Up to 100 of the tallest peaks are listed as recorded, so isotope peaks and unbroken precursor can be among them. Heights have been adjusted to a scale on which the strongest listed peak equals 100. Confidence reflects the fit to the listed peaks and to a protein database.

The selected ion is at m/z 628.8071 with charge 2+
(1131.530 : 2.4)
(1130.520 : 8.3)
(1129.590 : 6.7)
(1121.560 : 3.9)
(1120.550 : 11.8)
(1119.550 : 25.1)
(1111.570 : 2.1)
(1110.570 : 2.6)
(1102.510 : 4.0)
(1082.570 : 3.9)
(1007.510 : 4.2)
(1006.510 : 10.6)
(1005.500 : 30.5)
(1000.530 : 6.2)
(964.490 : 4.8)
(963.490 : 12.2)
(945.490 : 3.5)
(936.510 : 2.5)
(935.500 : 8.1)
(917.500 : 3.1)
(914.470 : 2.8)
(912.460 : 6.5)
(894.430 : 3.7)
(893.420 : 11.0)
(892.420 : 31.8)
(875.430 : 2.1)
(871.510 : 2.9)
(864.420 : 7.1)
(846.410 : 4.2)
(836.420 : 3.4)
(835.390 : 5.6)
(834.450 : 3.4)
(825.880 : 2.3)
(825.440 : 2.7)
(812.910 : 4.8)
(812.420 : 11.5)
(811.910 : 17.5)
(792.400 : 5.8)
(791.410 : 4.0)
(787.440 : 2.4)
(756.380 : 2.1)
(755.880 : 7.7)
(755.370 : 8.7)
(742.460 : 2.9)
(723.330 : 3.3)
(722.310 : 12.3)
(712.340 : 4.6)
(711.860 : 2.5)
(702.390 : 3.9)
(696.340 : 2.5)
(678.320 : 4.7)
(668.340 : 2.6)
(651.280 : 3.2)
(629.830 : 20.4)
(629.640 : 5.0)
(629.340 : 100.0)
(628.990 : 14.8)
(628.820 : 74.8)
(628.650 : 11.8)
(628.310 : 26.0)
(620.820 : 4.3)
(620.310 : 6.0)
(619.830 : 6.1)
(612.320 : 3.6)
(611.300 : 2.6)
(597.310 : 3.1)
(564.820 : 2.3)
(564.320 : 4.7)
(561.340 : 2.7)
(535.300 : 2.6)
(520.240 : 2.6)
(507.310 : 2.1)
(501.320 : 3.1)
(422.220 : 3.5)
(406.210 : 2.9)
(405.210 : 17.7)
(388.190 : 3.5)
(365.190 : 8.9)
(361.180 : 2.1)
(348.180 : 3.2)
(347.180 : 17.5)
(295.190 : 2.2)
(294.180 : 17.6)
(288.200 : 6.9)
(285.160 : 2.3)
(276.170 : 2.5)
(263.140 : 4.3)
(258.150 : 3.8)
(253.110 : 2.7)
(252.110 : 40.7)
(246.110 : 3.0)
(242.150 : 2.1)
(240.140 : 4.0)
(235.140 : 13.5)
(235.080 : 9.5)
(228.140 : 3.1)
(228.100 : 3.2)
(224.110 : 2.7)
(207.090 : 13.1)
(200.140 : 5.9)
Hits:
- HNIGIAMDTER 0.99
Modified residues: none | Theoretical neutral mass: 1255.5979 Da | Error: +1.4 ppm | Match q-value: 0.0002 | Protein: Dihydrolipoamide acetyltransferase component of pyruvate dehydrogenase complex (Dbt, F7EMY8) | Location: 342-352 | Organism: Rattus norvegicus | Measured neutral mass: 1255.600 Da | Stretches of unproven order: T9-R11
Peaks accounted for: 252.110 is b2 | 892.420 is y8 | 1005.500 is y9 | 1119.550 is y10 | 405.210 is y3 | 347.180 is b3-H2O | 722.310 is y6 | 1120.550 is y10 M+1 | 893.420 is y8 M+1 | 1006.510 is y9 M+1 | 235.080 is b2-NH3 | 365.190 is b3 | 835.390 is y7 | 1007.510 is y9 M+2 | 1102.510 is y10-NH3 | 1121.560 is y10 M+2 | 894.430 is y8 M+2 | 422.220 is b4 | 388.190 is y3-NH3 | 651.280 is y5 | 348.180 is b3-H2O M+1 | 406.210 is y3 M+1 | 224.110 is a2 | 520.240 is y4 | 535.300 is b5 | 242.150 is int. GIA

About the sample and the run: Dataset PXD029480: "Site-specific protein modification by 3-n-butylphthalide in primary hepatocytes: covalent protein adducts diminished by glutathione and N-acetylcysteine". The origin of the sample is Rattus norvegicus. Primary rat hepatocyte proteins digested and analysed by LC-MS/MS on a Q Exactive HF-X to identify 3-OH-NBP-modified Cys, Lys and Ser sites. Protease for the digest: trypsin. The spectra were recorded on Q Exactive HF-X.